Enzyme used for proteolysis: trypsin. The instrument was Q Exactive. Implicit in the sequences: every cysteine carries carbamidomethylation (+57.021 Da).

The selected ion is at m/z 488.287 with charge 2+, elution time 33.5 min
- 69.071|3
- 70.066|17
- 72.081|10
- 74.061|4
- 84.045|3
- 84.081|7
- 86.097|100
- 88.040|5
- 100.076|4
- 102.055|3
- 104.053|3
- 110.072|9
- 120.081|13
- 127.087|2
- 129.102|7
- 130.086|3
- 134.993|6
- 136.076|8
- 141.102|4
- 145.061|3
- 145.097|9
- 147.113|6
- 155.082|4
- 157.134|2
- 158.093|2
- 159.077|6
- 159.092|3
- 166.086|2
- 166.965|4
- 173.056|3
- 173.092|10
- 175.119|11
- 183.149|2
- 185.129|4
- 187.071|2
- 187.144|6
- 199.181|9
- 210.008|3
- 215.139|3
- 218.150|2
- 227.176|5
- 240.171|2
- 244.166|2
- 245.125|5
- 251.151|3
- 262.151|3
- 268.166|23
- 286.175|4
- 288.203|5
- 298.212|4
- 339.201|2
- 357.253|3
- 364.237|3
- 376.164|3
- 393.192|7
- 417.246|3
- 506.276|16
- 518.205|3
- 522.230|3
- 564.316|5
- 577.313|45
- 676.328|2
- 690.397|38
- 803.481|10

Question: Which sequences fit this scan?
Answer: ATILALMSR [secure, 99%]

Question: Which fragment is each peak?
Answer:
immonium T: 74.061
immonium L/I: 86.097
immonium M: 104.053
a2: 145.097
b2-H2O: 155.082
internal LA-CO: 157.134
y1-NH3: 158.093
b2: 173.092
y1: 175.119
internal LA: 185.129
internal TI-CO: 187.144
internal IL-CO: 199.181
internal TI: 215.139
internal IL: 227.176
y2-NH3: 245.125
y2: 262.151
b3-H2O: 268.166
b3: 286.175
internal ILA: 298.212
y3-NH3: 376.164
y3: 393.192
y4: 506.276
y5: 577.313
y6: 690.397
y7: 803.481

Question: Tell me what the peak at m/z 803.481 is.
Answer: What appears at m/z 803.481 is y7, namely the last 7 residues (ILALMSR), charge 1+.